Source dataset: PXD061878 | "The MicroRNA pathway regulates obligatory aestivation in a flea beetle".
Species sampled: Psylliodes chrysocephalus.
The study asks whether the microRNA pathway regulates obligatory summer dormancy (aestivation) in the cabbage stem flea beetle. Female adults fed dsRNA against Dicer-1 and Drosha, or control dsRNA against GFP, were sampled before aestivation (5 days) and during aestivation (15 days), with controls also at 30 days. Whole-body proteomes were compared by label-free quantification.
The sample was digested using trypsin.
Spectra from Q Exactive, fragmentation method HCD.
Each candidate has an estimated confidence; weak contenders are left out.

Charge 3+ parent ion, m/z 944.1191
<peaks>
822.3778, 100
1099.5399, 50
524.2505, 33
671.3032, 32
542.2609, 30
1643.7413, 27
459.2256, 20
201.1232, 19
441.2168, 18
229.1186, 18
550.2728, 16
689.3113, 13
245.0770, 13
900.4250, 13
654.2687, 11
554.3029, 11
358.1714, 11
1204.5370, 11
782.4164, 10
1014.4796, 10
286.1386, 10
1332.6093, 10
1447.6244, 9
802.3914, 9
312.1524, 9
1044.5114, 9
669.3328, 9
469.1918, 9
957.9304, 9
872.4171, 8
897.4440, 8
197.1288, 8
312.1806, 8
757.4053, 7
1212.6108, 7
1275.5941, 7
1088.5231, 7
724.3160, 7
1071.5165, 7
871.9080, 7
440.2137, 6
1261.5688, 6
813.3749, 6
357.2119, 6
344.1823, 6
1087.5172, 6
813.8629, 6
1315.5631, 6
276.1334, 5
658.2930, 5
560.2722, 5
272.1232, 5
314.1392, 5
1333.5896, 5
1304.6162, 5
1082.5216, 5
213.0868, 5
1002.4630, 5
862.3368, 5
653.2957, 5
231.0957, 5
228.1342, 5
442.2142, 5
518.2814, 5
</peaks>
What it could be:
- DLEPDFMAELESQIIPEQELNQNK, low
Labelled peaks: 1099.54 (y9) | 201.12 (a2) | 229.12 (b2) | 550.27 (y9^2) | 1212.61 (y10) | 1082.52 (y9-NH3)